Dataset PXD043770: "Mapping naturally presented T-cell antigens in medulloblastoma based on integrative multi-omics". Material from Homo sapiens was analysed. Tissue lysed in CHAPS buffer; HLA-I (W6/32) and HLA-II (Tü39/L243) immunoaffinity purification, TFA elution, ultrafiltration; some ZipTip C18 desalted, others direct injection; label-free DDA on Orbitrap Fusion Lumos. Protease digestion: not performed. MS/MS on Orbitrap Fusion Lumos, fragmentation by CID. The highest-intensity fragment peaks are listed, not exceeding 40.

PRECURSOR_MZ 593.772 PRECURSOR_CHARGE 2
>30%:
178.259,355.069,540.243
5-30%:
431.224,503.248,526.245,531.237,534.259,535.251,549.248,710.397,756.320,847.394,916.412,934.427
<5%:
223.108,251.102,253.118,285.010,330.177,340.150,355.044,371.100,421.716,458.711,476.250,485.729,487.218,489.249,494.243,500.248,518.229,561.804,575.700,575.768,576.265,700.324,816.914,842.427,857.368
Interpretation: SGGKTPGDFSYA
How sure: confident
Alternatives: none found
Calculated mass: 1185.5302 Da; Explained intensity: 34%; Observed mass: 1185.529 Da; Residues the ladder does not order: S1-K4, P6-D8
Peak annotations:
| m/z | ion |
|---|---|
| 253.118 | y2 |
| 340.150 | y3 |
| 487.218 | y4 |
| 756.320 | y7 |
| 857.368 | y8 |
| 330.177 | b4 |
| 431.224 | b5 |
| 700.324 | b8 |
| 847.394 | b9 |
| 934.427 | b10 |
| 549.248 | b11 2+ |
| 916.412 | b10-H2O |
| 458.711 | b10-H2O 2+ |
| 540.243 | b11-H2O 2+ |